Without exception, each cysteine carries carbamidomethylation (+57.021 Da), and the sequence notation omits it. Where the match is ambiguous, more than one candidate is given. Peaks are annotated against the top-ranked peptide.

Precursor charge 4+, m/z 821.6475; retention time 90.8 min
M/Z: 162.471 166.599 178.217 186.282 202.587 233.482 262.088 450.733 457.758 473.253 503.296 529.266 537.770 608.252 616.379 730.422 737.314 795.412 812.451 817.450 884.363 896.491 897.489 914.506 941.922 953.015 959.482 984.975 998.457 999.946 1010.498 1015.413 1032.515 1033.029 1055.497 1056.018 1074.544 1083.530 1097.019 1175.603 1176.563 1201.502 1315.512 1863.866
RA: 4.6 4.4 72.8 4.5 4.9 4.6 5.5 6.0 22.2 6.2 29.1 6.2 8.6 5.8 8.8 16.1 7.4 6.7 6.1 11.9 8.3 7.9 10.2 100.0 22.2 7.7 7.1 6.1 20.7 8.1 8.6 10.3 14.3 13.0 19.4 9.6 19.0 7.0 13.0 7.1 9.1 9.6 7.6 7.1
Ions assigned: 503.30 [y5] | 616.38 [y6] | 730.42 [y7] | 817.45 [y8] | 914.51 [y9] | 457.76 [y9 2+] | 1074.54 [y10] | 537.77 [y10 2+] | 1175.60 [y11] | 737.31 [b5] | 884.36 [b6] | 1015.41 [b7] | 1201.50 [b8] | 941.92 [b14 2+] | 998.46 [b15 2+] | 896.49 [y9-H2O] | 897.49 [y9-NH3] | 529.27 [y10-NH3 2+] | 1033.03 [y19-H2O 2+] | 1097.02 [b17-NH3 2+] | 262.09 [TC internal]
Best match: SK[GG]DYEFMWNPHLGYILTCPSNLGTGLR (prob. 0.99)
Modified residues: a diglycine remnant of ubiquitin on K2
Elemental formula: C147H219N39O43S2
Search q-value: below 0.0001
Precursor neutral mass: 3282.561 Da
Residues the ladder does not order: S1-E5, N9-Y14, G23-R27

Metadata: The sample under study is from Homo sapiens. For digestion, trypsin was used. Instrument and fragmentation method: Orbitrap Fusion Lumos, HCD.